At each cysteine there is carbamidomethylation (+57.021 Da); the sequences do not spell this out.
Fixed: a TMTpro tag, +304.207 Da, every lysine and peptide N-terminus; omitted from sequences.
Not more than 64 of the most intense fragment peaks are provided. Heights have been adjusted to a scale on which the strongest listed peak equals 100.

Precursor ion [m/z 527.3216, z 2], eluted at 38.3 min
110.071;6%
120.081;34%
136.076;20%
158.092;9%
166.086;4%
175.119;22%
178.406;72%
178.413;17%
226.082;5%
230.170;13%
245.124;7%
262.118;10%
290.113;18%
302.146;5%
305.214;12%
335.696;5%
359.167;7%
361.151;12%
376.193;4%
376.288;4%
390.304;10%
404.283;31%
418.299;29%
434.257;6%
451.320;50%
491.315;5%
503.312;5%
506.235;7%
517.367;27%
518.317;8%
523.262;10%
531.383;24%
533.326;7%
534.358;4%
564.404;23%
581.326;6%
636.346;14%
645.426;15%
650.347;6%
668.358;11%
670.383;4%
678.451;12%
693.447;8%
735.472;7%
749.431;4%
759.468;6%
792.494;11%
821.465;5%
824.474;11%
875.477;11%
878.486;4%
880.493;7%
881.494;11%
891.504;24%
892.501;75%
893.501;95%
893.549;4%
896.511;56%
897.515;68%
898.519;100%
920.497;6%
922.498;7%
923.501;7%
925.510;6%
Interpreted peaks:
ion	m/z
y1 +R	175.119
y4 +GGS	376.193
y5 +F	523.262
y6 +L	636.346
b1 +L	418.299
b2 +L	531.383
b3 +F	678.451
b4 +G	735.472
b5 +G	792.494
y1-NH3	158.092
y2-NH3	245.124
y3-NH3	302.146
y4-NH3	359.167
y5-NH3	506.235
a1	390.304
precursor-H2O^2	518.317
imm. F	120.081
intact tag	305.214
Potential peptides:
#1 LLFGGSR, probability 99%
Modifications: only the fixed ones; Chemical formula: C42[13C]7H81N11[15N]2O12; Share of listed intensity explained: 21%; Protein match: DNA replication licensing factor MCM5 (MCM5, P33992); Location: 356-362; Taxon: Homo sapiens; Termini: one end was not made by the enzyme

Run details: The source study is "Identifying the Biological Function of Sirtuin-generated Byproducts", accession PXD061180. The sample is from Homo sapiens. The protein sample was treated with trypsin for digestion. Spectra were recorded on Orbitrap Fusion Lumos using HCD fragmentation.